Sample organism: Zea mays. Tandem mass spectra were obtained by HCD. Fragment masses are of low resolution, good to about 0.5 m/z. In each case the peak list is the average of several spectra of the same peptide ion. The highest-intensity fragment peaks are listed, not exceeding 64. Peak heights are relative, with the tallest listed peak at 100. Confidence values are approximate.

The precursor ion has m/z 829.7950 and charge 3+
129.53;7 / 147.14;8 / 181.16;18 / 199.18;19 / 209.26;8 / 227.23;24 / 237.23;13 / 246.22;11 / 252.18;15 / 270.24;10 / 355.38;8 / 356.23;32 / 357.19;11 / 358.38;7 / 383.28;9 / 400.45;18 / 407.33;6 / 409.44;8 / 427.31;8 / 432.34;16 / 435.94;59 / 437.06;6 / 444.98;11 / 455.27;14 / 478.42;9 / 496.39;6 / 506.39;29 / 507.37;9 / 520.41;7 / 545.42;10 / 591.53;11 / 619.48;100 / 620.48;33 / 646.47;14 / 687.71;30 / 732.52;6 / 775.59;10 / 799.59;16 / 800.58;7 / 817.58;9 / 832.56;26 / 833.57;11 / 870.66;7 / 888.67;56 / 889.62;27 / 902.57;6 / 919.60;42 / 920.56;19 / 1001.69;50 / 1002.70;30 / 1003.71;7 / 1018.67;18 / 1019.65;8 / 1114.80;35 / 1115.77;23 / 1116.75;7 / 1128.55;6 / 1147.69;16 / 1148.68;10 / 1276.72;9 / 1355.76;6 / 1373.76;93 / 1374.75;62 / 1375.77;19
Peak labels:
147.14 → y(1)
246.22 → y(2)
432.34 → y(4)
545.42 → y(5)
646.47 → y(6)
775.59 → y(7)
832.56 → y(8)
919.60 → y(9)
1018.67 → y(10)
1147.69 → y(11)
1276.72 → y(12)
1373.76 → y(13)
687.71 → y(13)(2+)
237.23 → b(2)
407.33 → b(4)
506.39 → b(5)
619.48 → b(6)
817.58 → b(8)
409.44 → b(8)(2+)
888.67 → b(9)
444.98 → b(9)(2+)
1001.69 → b(10)
1114.80 → b(11)
902.57 → y(9)-NH3
1355.76 → y(13)-H2O
799.59 → b(8)-H2O
870.66 → b(9)-H2O
209.26 → a(2)
478.42 → a(5)
591.53 → a(6)
507.37 → b(5) iso1
620.48 → b(6) iso1
833.57 → y(8) iso1
889.62 → b(9) iso1
920.56 → y(9) iso1
1002.70 → b(10) iso1
1115.77 → b(11) iso1
1148.68 → y(11) iso1
1374.75 → y(13) iso1
Possible identities:
#1 HVLGVIPTALLPEEVSGETLGEVK	99%
PTMs: none | Formula: C112H187N27O36 | Bonds covered: 19 of 23 | Stretches of unproven order: H1-V2, L3-G4, P7-T8, G21-E22